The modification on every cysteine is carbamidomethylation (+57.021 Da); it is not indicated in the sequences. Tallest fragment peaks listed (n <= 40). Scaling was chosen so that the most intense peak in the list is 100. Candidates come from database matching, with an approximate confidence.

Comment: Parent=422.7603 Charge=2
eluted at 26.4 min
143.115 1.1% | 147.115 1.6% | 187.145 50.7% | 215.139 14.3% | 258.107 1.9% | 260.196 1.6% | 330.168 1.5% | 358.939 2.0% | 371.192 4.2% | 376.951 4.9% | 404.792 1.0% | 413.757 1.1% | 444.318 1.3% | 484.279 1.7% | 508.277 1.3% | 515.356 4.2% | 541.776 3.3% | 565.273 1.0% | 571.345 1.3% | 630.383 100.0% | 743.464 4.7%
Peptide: TIDAALIK
Certainty: 99%
Other candidates: n/a
Formula: C38H69N9O12 | Calculated mass: 843.5066 Da | Share of listed intensity explained: 91% | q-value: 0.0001 | Source protein: 60S ribosomal protein L6 (CEY00_Acc21009, A0A2R6Q5N9) | Position in protein: 196-203 | Species: Actinidia chinensis | Order taken from the database: A5-L6
Peak annotations: 147.115 [y1], 187.145 [a2], 215.139 [b2], 258.107 [internal DAA], 260.196 [y2], 330.168 [b3], 371.192 [internal IDAA], 413.757 [precursor-H2O²⁺], 444.318 [y4], 515.356 [y5], 630.383 [y6], 743.464 [y7]

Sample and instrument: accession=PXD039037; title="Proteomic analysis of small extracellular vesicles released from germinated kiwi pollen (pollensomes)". Organism: Actinidia chinensis. Protease used: trypsin. The data come from TripleTOF 6600.